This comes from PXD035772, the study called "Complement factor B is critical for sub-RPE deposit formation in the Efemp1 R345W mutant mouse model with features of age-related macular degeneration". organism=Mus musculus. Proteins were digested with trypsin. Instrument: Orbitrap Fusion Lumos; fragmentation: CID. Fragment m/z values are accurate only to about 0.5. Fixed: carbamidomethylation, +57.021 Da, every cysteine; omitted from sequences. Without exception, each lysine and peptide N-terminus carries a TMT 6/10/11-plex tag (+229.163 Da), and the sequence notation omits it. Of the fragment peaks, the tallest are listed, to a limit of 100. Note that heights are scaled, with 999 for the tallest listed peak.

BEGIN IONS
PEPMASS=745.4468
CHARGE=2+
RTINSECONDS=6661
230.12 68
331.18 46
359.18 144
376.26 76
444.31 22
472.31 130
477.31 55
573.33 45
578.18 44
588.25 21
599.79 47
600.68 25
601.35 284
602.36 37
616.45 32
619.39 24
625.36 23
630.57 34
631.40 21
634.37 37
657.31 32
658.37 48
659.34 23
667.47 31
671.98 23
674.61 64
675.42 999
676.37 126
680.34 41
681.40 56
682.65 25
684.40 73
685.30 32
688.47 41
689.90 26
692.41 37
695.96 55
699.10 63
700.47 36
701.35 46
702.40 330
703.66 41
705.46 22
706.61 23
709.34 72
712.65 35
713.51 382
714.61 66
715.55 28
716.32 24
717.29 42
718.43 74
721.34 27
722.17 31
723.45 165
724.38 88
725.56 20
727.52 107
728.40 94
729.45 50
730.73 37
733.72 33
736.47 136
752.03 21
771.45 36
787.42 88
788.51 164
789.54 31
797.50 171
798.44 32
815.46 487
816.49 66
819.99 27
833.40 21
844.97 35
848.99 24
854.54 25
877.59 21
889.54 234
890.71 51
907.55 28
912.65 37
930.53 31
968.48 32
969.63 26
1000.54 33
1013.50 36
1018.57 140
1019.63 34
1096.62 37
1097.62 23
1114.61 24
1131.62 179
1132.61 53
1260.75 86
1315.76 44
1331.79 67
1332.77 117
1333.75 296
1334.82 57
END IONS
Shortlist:
1. ELETLPTTK (high, 99%)
Formula: C61[13C]8H118N12[15N]2O21
Monoisotopic mass: 1488.8805 Da
Precursor error: -1.0 ppm
Matched intensity: 57%
Bonds covered: 8 of 8
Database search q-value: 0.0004
Order not fixed by the main ion series: none
Matched peaks: {"376.26": "y1", "477.31": "y2", "675.42": "y4", "788.51": "y5", "889.54": "y6", "1018.57": "y7", "1131.62": "y8", "359.18": "b1", "472.31": "b2", "601.35": "b3", "702.40": "b4", "815.46": "b5", "912.65": "b6", "1013.50": "b7", "658.37": "y4-NH3", "771.45": "y5-NH3", "1000.54": "y7-H2O", "684.40": "b4-H2O", "797.50": "b5-H2O", "1096.62": "b8-H2O", "331.18": "a1", "444.31": "a2", "573.33": "a3", "787.42": "a5", "736.47": "parent-H2O²⁺", "602.36": "b3 isotope", "659.34": "y4-NH3 isotope", "676.37": "y4 isotope", "685.30": "b4-H2O isotope", "789.54": "y5 isotope", "798.44": "b5-H2O isotope", "816.49": "b5 isotope", "890.71": "y6 isotope", "1019.63": "y7 isotope", "1097.62": "b8-H2O isotope", "1132.61": "y8 isotope"}